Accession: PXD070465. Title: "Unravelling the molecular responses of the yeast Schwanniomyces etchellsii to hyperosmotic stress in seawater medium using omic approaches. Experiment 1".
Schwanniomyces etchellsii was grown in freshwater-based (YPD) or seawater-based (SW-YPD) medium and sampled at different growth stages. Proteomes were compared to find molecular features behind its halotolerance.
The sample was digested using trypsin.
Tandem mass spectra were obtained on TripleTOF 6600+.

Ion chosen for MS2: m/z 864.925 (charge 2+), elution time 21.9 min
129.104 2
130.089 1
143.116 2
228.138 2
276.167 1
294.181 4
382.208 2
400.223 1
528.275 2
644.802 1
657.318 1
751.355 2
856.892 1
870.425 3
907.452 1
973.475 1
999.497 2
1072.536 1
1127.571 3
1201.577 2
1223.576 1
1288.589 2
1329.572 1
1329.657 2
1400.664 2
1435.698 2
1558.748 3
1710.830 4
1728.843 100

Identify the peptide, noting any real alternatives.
{"GLGTASDKENVESFFK": "near certain"}

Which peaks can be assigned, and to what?
129.104 -> y1-H2O+, 143.116 -> a2+, 228.138 -> b3+, 294.181 -> y2+, 382.208 -> b5-H2O+, 400.223 -> b5+, 528.275 -> y4+, 644.802 -> b13++, 657.318 -> y5+, 751.355 -> y13++, 870.425 -> y7+, 973.475 -> b10+, 999.497 -> y8+, 1072.536 -> b11+, 1127.571 -> y9+, 1201.577 -> b12+, 1288.589 -> b13+, 1329.657 -> y11+, 1400.664 -> y12+, 1435.698 -> b14+, 1558.748 -> y14+, 1728.843 -> precursor+

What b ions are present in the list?
b3, b5, b10, b11, b12, b13 and b14.

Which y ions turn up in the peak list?
y2, y4, y5, y7, y8, y9, y11, y12, y13 and y14.

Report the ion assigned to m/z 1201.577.
It is b12+ at m/z 1201.577: the first 12 residues (GLGTASDKENVE), charge 1+.

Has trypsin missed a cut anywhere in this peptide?
1: after K8.